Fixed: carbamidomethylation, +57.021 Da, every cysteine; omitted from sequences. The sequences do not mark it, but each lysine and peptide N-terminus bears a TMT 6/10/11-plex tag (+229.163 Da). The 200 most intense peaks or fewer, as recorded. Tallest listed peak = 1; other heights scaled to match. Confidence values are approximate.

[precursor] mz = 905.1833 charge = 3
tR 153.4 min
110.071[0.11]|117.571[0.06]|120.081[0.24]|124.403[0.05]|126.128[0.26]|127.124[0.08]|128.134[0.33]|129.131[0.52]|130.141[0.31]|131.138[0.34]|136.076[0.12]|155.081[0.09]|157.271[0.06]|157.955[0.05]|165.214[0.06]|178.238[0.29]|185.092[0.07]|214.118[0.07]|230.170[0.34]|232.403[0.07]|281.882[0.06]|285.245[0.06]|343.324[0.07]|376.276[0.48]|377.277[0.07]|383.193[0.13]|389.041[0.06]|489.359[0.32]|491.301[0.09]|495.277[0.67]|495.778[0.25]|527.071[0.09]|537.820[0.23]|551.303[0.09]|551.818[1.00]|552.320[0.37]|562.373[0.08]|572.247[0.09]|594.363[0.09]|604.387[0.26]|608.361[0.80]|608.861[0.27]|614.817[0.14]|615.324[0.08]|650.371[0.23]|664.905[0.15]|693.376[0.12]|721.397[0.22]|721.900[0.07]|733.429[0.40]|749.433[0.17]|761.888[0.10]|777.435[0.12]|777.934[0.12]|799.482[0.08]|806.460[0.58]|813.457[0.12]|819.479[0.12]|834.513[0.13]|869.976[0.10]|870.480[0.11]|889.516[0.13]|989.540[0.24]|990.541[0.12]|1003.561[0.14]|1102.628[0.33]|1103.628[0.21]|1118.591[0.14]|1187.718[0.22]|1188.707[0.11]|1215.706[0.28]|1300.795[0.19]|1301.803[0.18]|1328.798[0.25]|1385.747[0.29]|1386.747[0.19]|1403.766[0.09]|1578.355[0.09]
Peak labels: 120.081: imm(F), 126.128: reporter ion, 127.124: reporter ion, 128.134: reporter ion, 129.131: reporter ion, 130.141: reporter ion, 131.138: reporter ion, 155.081: int PG, 230.170: cleaved tag, 376.276: y1, 377.277: y1 isotope, 383.193: int PGLD, 489.359: y2, 495.277: b6^2, 495.778: b6^2 isotope, 551.818: b7^2, 552.320: b7^2 isotope, 604.387: y3, 608.361: b8^2, 608.861: b8^2 isotope, 664.905: b9^2, 693.376: y11^2, 733.429: y4, 806.460: y13^2, 889.516: y6, 989.540: b6, 990.541: b6 isotope, 1003.561: y7, 1102.628: b7, 1103.628: b7 isotope, 1118.591: y8, 1187.718: a8, 1215.706: b8, 1300.795: a9, 1301.803: a9 isotope, 1328.798: b9, 1385.747: y11, 1386.747: y11 isotope
First choice: RVPFMELIIPGLDNGVEDLK, high
Molecular formula: C118[13C]8H207N27[15N]2O34S
Bond coverage: 11 of 19
Source protein: Sulfotransferase (LOC101086557, A0ABI7X3L8)
Species: Felis catus
Measured neutral mass: 2712.528 Da
Order not fixed by the main ion series: R1-E6, P10-L12, G15-V16

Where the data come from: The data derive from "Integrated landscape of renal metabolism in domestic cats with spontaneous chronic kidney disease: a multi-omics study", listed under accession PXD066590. Species of origin: Felis catus. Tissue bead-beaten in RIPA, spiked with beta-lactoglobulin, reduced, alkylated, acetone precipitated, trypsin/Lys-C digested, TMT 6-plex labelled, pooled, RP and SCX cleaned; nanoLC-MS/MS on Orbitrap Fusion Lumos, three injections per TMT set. The sample: material: kidney medulla. Protein digestion was performed with trypsin. The spectra were recorded on Orbitrap Fusion Lumos.